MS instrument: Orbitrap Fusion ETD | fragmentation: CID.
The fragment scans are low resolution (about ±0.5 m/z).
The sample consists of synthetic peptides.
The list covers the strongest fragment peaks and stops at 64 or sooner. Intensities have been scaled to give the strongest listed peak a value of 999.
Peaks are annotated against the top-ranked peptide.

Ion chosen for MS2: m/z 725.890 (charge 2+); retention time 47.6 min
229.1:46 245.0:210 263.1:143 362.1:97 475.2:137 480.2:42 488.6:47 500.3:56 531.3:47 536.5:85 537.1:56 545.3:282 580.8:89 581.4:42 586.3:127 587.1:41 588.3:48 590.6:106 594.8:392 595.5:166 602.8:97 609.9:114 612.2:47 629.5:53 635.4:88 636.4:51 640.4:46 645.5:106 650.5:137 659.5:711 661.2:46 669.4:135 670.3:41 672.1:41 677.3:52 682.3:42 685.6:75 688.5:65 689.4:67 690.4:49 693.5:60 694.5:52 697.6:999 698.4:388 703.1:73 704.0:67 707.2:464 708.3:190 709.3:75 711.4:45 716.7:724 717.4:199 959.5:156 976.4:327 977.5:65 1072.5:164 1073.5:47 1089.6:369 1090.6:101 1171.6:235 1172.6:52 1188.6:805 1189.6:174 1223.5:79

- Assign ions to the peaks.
  y(2) +ED at 263.1, y(3) +V at 362.1, y(4) +L at 475.2, y(5) +I at 588.3, y(10) at 1223.5, y(10)++ at 612.2, b(6) at 677.3, b(8) +WI at 976.4, b(9) +L at 1089.6, b(9)++ at 545.3, b(10) +V at 1188.6, b(10)++ at 594.8, b(11)++ +E at 659.5, y(2)-H2O at 245.0, b(8)-NH3 at 959.5, b(9)-NH3 at 1072.5, b(10)-NH3 at 1171.6, prec-H2O++ at 716.7, b(8) isotope at 977.5, b(9)-NH3 isotope at 1073.5, b(9) isotope at 1090.6, b(10)-NH3 isotope at 1172.6, b(10) isotope at 1189.6

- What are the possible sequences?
  QVAQLHWILVED (very strong)

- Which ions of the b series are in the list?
  b6, b8, b9, b10 and b11.

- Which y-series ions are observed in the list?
  y2, y3, y4, y5 and y10.

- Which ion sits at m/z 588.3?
  m/z 588.3 is labelled y(5), which refers to the last 5 residues (ILVED), charge 1+.